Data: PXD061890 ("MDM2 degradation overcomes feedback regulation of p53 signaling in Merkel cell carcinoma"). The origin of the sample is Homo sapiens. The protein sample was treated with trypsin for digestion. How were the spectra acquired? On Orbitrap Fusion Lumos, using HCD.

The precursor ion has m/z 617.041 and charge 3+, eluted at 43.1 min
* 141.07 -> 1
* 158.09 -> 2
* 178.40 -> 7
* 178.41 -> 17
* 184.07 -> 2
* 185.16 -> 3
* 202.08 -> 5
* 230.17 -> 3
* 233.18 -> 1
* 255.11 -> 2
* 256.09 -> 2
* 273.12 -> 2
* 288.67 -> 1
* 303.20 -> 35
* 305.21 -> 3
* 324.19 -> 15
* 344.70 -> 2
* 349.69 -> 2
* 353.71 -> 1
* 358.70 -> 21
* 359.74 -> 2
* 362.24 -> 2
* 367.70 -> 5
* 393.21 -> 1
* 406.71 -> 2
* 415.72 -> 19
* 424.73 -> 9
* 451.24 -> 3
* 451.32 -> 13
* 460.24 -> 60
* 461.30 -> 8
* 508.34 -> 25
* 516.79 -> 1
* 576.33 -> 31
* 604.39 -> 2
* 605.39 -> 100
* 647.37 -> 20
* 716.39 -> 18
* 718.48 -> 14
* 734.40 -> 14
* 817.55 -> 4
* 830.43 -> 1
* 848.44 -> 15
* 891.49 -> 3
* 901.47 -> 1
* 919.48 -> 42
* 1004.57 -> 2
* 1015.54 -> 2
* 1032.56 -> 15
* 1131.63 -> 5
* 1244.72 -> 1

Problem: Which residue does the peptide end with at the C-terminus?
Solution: Lysine (K).

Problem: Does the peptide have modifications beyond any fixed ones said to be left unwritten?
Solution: Yes. Modification list: a TMTpro tag on the N-terminus and a TMTpro tag on K13.

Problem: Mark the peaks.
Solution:
451.32,y1 +K[+304.2071]
508.34,y2 +G
605.39,y3 +P
303.20,y3 2+
718.48,y4 +L
359.74,y4 2+
817.55,y5 +V
362.24,b1 +[+304.2071]-G
461.30,b2 +V
576.33,b3 +D
647.37,b4 +A
734.40,b5 +S
848.44,b6 +N
919.48,b7 +A
1032.56,b8 +L
1131.63,b9 +V
1244.72,b10 +L
716.39,b5-H2O
830.43,b6-H2O
901.47,b7-H2O
1015.54,b8-NH3
891.49,a7
1004.57,a8
184.07,SN-H2O internal
202.08,SN internal
255.11,ASN-H2O internal
273.12,ASN internal
305.21,tag ion

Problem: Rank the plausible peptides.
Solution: [+304.2071]-GVDASNALVLPGK[+304.2071] 0.99